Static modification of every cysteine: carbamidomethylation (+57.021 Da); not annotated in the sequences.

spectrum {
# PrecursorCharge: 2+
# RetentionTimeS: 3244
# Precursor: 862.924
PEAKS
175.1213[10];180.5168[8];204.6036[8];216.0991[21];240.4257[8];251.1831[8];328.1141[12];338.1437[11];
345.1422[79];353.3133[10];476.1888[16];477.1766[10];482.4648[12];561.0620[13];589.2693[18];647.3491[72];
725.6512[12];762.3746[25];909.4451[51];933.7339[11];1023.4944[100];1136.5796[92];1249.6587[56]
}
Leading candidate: TNEMLLNFN[Deamidated]NLSSAR
Conf.: 0.95
Not ruled out: none
PTMs: deamidation on N9
Share of listed intensity explained: 83%
Cleavages seen: 9 of 14
Source protein: KxDL motif-containing protein 1 (KXD1, Q9BQD3)
Protein positions: 41-55
Protein's organism: Homo sapiens
Observed mass: 1723.833 Da
Explained peaks: 175.1213 y1+, 216.0991 b2+, 328.1141 b3-NH3+, 345.1422 b3+, 476.1888 b4+, 589.2693 b5+, 647.3491 y6+, 762.3746 y7+, 909.4451 y8+, 1023.4944 y9+, 1136.5796 y10+, 1249.6587 y11+

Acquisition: The origin of the sample is Homo sapiens. Enzyme: trypsin. Acquired with HCD fragmentation.